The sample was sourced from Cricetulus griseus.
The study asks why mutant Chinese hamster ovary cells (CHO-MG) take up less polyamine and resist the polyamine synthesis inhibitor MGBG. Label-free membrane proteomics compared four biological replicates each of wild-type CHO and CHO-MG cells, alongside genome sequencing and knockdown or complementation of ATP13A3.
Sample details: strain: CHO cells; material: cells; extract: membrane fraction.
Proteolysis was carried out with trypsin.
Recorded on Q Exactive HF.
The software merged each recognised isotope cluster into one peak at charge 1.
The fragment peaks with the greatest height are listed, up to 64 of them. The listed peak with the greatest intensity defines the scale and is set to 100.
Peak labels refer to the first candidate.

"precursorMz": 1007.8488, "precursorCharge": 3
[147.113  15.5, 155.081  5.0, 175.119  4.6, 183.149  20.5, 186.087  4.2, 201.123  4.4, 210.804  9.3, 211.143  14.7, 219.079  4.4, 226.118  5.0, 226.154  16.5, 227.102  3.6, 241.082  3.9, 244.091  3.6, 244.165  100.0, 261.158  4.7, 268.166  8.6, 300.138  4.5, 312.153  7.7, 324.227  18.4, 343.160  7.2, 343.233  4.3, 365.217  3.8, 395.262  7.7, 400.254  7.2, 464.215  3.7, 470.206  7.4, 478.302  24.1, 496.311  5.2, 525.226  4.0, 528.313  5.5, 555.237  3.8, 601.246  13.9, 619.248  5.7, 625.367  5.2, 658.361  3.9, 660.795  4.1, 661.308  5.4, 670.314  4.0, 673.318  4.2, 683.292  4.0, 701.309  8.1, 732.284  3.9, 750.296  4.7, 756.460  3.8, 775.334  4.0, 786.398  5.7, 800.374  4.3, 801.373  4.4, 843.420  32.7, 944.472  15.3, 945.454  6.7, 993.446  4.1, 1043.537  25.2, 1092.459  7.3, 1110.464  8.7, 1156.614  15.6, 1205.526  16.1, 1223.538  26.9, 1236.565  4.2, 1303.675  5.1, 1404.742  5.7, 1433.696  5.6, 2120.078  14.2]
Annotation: 147.113 y1; 183.149 int IP-CO; 186.087 int QG; 201.123 int VT; 211.143 int IP; 219.079 b2; 226.154 y2-H2O; 244.091 int N(+0.98)GA; 244.165 y2; 261.158 int FI; 300.138 b3-H2O; 324.227 int IPI; 343.160 int N(+0.98)GAV; 343.233 y3; 395.262 int PILA; 400.254 y4; 496.311 int PILAT; 528.313 y5; 750.296 b7-H2O; 786.398 y7; 843.420 y8; 944.472 y9; 1043.537 y10; 1092.459 b11-H2O; 1110.464 b11; 1156.614 y11; 1205.526 b12-H2O; 1223.538 b12; 1303.675 y12; 1404.742 y13; 1433.696 b14
Putative IDs:
1. MSVSMTMN(+0.98)GAVIPILATFIVTGEEQGVPK | good
Molecular formula: C133H221N31O42S3
Precursor error: -0.9 ppm
Explained intensity: 68%
Bond coverage: 16 of 28
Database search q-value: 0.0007
Observed mass: 3020.525 Da